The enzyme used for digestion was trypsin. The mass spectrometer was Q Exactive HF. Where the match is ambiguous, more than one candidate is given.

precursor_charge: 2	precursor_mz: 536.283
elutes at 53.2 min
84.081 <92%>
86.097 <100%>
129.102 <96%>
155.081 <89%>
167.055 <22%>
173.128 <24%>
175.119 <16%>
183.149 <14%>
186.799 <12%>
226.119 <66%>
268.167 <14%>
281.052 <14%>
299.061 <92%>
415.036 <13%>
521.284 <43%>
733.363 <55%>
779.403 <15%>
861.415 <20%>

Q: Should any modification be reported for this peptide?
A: None to report.

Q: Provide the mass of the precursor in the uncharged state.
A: Take the m/z, subtract 1.00728, multiply what remains by 2, and you get 1070.551 Da.

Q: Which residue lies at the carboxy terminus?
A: Arginine, R.

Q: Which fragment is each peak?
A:
ion	m/z
y(1)	175.12
y(4)	521.28
y(6)	733.36
y(8)	861.42
b(3)	268.17
a(2)	183.15
int PGA	226.12
immonium L/I	86.10

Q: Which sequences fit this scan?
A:
* LPGAPDAFQR [0.99]

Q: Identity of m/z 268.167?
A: Assignment for m/z 268.167: b(3), i.e. the first 3 residues (LPG), charge 1+.

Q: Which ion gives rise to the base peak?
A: m/z 86.097 is assigned as immonium L/I, that is, the immonium ion of leucine or isoleucine.

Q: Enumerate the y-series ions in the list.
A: y1, y4, y6 and y8.